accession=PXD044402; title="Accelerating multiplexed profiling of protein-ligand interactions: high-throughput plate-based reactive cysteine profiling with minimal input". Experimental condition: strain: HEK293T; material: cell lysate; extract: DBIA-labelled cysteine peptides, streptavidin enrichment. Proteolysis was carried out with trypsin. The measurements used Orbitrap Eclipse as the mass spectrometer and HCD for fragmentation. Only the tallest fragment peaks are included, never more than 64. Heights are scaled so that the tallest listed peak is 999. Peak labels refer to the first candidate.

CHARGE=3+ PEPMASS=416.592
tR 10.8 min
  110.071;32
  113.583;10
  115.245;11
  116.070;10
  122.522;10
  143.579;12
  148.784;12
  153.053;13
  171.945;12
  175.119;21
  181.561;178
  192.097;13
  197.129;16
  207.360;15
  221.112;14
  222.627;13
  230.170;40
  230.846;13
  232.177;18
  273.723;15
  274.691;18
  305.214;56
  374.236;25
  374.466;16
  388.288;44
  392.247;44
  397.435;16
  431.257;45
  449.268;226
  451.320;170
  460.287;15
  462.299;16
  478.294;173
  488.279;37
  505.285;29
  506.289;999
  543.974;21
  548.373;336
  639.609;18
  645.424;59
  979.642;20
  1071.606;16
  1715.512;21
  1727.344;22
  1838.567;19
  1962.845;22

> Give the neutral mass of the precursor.
The neutral mass is 1246.754 Da, from (m/z − 1.00728) × 3.

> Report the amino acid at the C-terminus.
Lysine (K).

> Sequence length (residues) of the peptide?
It contains 7 residues.

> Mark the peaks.
451.320 is y1+ | 548.373 is y2+ | 274.691 is y2++ | 645.424 is y3+ | 392.247 is b1+ | 449.268 is b2+ | 506.289 is b3+ | 431.257 is b2-H2O+ | 488.279 is b3-H2O+ | 478.294 is a3+ | 305.214 is cleaved tag

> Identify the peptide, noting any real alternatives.
[TMTpro]-SGGPPPK[TMTpro] - 99%

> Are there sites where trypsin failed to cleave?
It has none.